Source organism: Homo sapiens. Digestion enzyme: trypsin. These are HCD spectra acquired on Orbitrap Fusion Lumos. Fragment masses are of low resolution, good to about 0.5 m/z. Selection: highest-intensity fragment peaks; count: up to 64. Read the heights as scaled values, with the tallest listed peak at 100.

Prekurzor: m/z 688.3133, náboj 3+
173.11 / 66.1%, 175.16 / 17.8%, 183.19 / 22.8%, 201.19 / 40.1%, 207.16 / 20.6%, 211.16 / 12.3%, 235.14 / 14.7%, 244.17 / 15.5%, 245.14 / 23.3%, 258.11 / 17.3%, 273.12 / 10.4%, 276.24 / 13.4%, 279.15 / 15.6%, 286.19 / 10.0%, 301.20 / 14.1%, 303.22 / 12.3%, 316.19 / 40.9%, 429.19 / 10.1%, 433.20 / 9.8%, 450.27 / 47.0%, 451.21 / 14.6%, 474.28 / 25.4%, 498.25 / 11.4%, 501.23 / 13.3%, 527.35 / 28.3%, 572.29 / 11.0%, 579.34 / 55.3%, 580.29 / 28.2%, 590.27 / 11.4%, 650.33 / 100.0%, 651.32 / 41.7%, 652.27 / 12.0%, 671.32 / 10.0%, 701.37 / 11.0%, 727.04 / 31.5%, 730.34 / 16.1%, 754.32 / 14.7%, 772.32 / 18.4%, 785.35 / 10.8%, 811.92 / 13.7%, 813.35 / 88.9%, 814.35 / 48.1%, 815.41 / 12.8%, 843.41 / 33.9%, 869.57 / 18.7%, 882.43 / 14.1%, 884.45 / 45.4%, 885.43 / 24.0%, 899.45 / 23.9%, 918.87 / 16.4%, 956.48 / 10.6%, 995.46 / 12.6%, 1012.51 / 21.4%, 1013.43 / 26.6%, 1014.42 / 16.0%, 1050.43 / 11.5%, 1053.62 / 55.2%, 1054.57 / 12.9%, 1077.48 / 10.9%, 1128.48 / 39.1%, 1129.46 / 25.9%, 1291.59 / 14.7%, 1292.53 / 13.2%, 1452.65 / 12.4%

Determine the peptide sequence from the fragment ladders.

The precursor m/z of 688.3133 at charge 3+ translates to a neutral mass of 2061.918 Da.

y ladder from the C-terminus, baseline water + proton = 19.018:
y1 175.16: +156.14 = R
y2 303.22: +128.06 = K/Q
y3 450.27: +147.05 = F
y4 579.34: +129.07 = E
y5 650.33: +70.99 = A
y6 813.35: +163.02 = Y
y7 884.45: +71.10 = A
y8 1013.43: +128.98 = E
y9 1128.48: +115.05 = D
y10 1291.59: +163.11 = Y
The last y ion falls 771.34 short of MH+, which corresponds to a gap of unknown composition

Reading the b ions from the N-terminus, with a proton (1.007) as the start:
b2 201.19: +200.18 = possibly A + E, or L/I + S, or T + V (order not shown)
b3 316.19: +115.00 = D
b4 429.19: +113.00 = L/I
b ion 701.37: +272.18 = a gap of unknown composition
b ion 772.32: +70.95 = A
b ion 1050.43: +278.11 = possibly D + Y, or F + M, or M + M(+15.99) (order not shown)

What the steps support is (200.18 Da)DL(272.18 Da)AYDEAYAEF(K/Q)R; they leave the rest open. Read L as L or I.

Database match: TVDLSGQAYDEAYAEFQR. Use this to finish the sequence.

200.18: TV, 200.116 by calculation
272.18: SGQ, 272.112 by calculation
Whole peptide: calculated 2061.928 Da, measured 2061.918.

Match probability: 99%
Assignments:
ion	m/z
y1	175.16
y2	303.22
y3	450.27
y4	579.34
y5	650.33
y6	813.35
y7	884.45
y8	1013.43
y9	1128.48
y10	1291.59
b2	201.19
b3	316.19
b4	429.19
b7	701.37
b8	772.32
b10	1050.43
b11 2+	590.27
y2-NH3	286.19
y3-NH3	433.20
y8-H2O	995.46
b2-H2O	183.19
b5-H2O	498.25
b8-H2O	754.32
a2	173.11
y3 iso1	451.21
y4 iso1	580.29
y5 iso1	651.32
y6 iso1	814.35
y7 iso1	885.43
y8 iso1	1014.42
y9 iso1	1129.46
y10 iso1	1292.53